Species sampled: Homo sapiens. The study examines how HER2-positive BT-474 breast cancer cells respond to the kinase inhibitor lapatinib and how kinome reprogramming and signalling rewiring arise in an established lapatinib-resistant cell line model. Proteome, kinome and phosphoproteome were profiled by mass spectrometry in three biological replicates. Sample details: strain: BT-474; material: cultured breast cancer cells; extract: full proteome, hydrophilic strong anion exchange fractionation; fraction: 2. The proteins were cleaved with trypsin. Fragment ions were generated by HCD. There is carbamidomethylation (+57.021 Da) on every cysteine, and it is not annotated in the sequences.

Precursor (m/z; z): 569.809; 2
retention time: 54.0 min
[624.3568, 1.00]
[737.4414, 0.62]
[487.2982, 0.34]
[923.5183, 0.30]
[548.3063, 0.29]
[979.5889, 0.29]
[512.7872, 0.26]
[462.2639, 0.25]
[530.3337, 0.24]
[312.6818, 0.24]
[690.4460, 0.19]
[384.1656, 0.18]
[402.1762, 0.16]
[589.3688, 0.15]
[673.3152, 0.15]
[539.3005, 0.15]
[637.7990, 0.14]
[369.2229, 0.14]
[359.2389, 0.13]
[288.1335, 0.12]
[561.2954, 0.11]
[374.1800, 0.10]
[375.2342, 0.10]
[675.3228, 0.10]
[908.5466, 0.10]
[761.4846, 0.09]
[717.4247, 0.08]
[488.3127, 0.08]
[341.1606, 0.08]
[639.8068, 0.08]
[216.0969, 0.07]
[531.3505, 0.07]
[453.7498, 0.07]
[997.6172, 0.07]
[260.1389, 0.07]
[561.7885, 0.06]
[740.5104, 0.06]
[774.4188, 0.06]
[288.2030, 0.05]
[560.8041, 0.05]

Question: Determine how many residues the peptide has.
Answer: Its length is 9 residues.

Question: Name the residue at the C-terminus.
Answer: Arginine, written R.

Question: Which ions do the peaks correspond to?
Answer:
y2 +LR: 288.2030
y3 +A: 359.2389
y4 +Q: 487.2982
y5 +H: 624.3568
y5++: 312.6818
y6 +L: 737.4414
y6++: 369.2229
y7 +W: 923.5183
y7++: 462.2639
y8++ +T: 512.7872
b2 +[+43.0058]-AT: 216.0969
b3 +W: 402.1762
y7-NH3++: 453.7498
b3-H2O: 384.1656
a3: 374.1800
prec-H2O++: 560.8041
prec-NH3++: 561.2954
internal TW-CO: 260.1389
internal TW: 288.1335

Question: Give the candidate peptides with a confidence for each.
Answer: [+43.0058]-ATWLHQALR (high)

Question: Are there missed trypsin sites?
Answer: No missed cleavages.

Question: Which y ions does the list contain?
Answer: y2, y3, y4, y5, y6, y7 and y8.